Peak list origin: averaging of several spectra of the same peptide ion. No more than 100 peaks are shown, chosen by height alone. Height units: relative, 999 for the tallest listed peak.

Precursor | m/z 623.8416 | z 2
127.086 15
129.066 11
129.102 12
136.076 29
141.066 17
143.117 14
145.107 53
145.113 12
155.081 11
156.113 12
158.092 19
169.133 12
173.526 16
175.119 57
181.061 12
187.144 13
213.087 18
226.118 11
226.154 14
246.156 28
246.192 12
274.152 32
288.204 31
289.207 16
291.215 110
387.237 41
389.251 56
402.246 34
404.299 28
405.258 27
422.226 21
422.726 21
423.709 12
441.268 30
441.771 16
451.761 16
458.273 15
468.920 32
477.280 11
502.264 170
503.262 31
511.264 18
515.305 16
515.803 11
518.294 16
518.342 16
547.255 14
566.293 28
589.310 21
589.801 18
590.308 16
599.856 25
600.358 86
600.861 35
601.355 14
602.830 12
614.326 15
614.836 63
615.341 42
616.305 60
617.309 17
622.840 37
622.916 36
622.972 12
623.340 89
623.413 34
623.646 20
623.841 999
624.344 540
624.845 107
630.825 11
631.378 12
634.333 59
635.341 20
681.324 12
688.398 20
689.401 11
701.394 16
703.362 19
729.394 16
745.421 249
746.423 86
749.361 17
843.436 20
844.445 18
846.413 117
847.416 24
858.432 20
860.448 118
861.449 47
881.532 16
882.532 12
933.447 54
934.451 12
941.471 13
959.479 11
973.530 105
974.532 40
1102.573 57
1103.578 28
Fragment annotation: 175.119 y1 +R | 288.204 y2 +L | 389.251 y3 +T | 518.294 y4 +E | 631.378 y5 +L | 688.398 y6 +G | 745.421 y7 +G | 860.448 y8 +D | 973.530 y9 +I | 274.152 b1 +[iTRAQ4plex]-E | 387.237 b2 +I | 502.264 b3 +D | 616.305 b5 +GG | 729.394 b6 +L | 858.432 b7 +E | 959.479 b8 +T | 158.092 y1-NH3 | 941.471 b8-H2O | 246.156 a1 | 701.394 a6 | 614.836 p-H2O²⁺ | 623.841 p²⁺ | 145.107 tag ion | 503.262 b3 M+1 | 615.341 p-H2O²⁺ M+1 | 617.309 b5 M+1 | 624.344 p²⁺ M+1 | 624.845 p²⁺ M+2 | 689.401 y6 M+1 | 746.423 y7 M+1 | 861.449 y8 M+1 | 974.532 y9 M+1
Leading candidate: [iTRAQ4plex]-EIDGGLETLR, 0.99
Elemental formula: C50[13C]3H91N14[15N]O19
Calculated mass: 1245.6687 Da
Intensity explained: 65%
Bond coverage: 9 of 9

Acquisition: Origin (species): Plasmodium falciparum. Fragmentation by HCD.